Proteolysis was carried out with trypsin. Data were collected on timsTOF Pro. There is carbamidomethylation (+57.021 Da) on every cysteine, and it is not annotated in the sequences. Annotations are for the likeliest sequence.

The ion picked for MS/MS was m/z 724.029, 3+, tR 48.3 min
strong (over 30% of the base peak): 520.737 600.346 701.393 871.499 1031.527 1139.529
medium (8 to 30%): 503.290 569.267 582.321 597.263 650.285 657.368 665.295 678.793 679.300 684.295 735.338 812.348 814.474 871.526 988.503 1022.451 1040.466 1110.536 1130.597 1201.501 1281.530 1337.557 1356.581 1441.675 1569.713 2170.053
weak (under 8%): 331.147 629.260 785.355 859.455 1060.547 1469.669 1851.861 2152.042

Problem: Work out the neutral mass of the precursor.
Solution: Using (m/z − 1.00728) × 3, the mass is 2169.065 Da.

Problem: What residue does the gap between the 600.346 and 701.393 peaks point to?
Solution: Delta = 101.047; match: threonine (T) (residue mass 101.048).

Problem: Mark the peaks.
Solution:
* 503.290 = y4
* 600.346 = y5
* 701.393 = y6
* 814.474 = y7
* 871.499 = y8
* 1031.527 = y9
* 1130.597 = y10
* 597.263 = b5
* 684.295 = b6
* 812.348 = b7
* 1040.466 = b9
* 520.737 = b9 2+
* 1139.529 = b10
* 650.285 = b11 2+
* 1356.581 = b12
* 678.793 = b12 2+
* 1469.669 = b13
* 735.338 = b13 2+
* 1022.451 = b9-H2O
* 569.267 = a5
* 1441.675 = a13
* 2170.053 = prec
* 679.300 = b12 2+ isotope

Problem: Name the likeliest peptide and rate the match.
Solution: DKESHSQLDVCGITPLNTR (probable, 90%)

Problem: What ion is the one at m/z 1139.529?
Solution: m/z 1139.529 is b10: the first 10 residues (DKESHSQLDV), charge 1+.

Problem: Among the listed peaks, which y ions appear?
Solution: y4, y5, y6, y7, y8, y9 and y10.

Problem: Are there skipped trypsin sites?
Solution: 1 in total, after K2.

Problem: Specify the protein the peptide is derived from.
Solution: Acrosin (LOC116037490, A0A8C9XPT4, Sander lucioperca), residues 372 to 390.